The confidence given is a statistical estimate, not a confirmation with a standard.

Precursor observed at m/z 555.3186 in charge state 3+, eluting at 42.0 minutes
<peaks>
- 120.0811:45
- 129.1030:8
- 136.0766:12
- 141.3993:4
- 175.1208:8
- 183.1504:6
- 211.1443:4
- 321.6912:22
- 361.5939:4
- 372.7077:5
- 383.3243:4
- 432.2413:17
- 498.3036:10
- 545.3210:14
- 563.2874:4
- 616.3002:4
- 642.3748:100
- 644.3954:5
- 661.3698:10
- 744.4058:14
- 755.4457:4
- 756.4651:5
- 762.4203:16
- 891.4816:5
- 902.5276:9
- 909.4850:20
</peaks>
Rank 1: KAAAGVYTFLPLAWR
Confidence: confident
Alternatives: nothing close
Modifications: none
Calculated monoisotopic mass: 1662.9246 Da
Explained intensity: 88%
Backbone bonds with an ion: 8 of 14
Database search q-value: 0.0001
Labelled peaks:
175.1208  y_1
432.2413  y_3
545.3210  y_4
642.3748  y_5
321.6912  y_5(2+)
902.5276  y_7
498.3036  b_6
661.3698  b_7
762.4203  b_8
909.4850  b_9
744.4058  b_8-H2O
372.7077  b_8-H2O(2+)
891.4816  b_9-H2O
183.1504  int. LP-CO
211.1443  int. LP
120.0811  imm F
136.0766  imm Y

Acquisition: Organism of origin: Desulfofundulus sp. TPOSR. Conditions of this sample: strain: TPOSR (DSM 110707); genome: GCF_011393055.1; material: cells; treatment: lactate (20 mM) as electron donor; time: mid-exponential phase. Peptides were generated by digestion with trypsin. For these measurements the instrument was Orbitrap Exploris 480 and fragmentation was done by HCD.